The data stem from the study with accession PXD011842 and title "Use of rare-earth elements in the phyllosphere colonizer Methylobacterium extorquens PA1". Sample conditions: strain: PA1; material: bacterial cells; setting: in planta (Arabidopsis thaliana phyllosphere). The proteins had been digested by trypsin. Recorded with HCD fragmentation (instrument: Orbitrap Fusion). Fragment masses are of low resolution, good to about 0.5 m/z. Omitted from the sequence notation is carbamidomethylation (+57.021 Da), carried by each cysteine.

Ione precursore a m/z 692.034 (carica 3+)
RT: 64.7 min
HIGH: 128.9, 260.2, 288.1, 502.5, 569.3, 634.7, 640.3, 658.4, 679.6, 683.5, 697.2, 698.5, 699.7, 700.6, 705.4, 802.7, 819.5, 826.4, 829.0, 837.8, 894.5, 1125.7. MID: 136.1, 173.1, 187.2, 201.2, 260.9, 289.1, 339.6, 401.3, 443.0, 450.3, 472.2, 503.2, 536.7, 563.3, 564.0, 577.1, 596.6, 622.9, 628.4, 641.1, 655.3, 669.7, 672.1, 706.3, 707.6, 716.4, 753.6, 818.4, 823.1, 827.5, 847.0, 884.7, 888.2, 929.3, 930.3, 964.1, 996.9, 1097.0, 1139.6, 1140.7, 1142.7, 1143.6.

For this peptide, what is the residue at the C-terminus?
R, that is, arginine.

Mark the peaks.
| m/z | ion |
|---|---|
| 569.3 | y5 |
| 697.2 | y6 |
| 826.4 | y7 |
| 1139.6 | y10 |
| 655.3 | y12^2+ |
| 837.8 | y16^2+ |
| 894.5 | y17^2+ |
| 596.6 | y17^3+ |
| 658.4 | y18^3+ |
| 288.1 | b2 |
| 401.3 | b3 |
| 472.2 | b4 |
| 628.4 | b6 |
| 753.6 | b14^2+ |
| 818.4 | b8-H2O |
| 260.2 | a2 |
| 827.5 | y7 isotope |

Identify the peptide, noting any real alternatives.
TWLAVGHAVSLLEQGHAER, confident

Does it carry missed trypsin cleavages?
Zero missed sites.

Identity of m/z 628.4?
m/z 628.4 is due to b6, that is, the first 6 residues (TWLAVG), charge 1+.

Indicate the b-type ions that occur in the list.
b2, b3, b4, b6 and b14.